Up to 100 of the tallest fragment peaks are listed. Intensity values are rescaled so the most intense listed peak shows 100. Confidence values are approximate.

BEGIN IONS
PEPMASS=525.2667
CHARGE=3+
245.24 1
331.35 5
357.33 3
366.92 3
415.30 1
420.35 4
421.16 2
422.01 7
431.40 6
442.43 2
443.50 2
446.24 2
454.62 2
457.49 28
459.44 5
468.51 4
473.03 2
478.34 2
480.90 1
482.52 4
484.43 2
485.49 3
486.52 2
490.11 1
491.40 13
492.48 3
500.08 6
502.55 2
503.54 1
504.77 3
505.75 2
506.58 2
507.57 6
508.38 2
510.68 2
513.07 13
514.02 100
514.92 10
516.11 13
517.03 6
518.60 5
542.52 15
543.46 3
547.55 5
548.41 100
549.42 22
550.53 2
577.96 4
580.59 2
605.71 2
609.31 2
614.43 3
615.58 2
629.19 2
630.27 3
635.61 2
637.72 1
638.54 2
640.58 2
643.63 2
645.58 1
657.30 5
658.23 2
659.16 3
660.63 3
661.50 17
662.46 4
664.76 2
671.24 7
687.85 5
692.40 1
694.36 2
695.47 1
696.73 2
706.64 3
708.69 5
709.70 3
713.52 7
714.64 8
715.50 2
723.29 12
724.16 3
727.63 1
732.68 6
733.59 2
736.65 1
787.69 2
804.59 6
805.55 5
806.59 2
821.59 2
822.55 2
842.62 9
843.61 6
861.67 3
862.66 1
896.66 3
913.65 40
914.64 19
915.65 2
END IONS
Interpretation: WINEAVEAIGADASK
Est. probability: 0.99
Next best: -
Modifications: none; Elemental formula: C69H108N18O24; Matched intensity: 61%; Bonds covered: 8 of 14; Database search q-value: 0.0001; Precursor neutral mass: 1572.778 Da; Stretches of unproven order: W1-A5, D12-S14
Fragment matches: 420.35 y4 | 491.40 y5 | 548.41 y6 | 661.50 y7 | 331.35 y7(2+) | 366.92 y8(2+) | 861.67 y9 | 431.40 y9(2+) | 614.43 b5 | 713.52 b6 | 842.62 b7 | 913.65 b8 | 457.49 b8(2+) | 514.02 b9(2+) | 542.52 b10(2+) | 714.64 b14(2+) | 492.48 y5+i | 549.42 y6+i | 662.46 y7+i | 862.66 y9+i | 914.64 b8+i

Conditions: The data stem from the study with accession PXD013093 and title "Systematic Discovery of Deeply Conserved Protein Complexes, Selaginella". The biological material was derived from Selaginella moellendorffii. Sample details: run type: fraction series; material: green tissue; extract: native protein extract, size exclusion chromatography; fraction: SEC fraction 20. Proteolysis: trypsin. MS used: Orbitrap Fusion Lumos. MS2 resolution: low (0.5 m/z tolerance).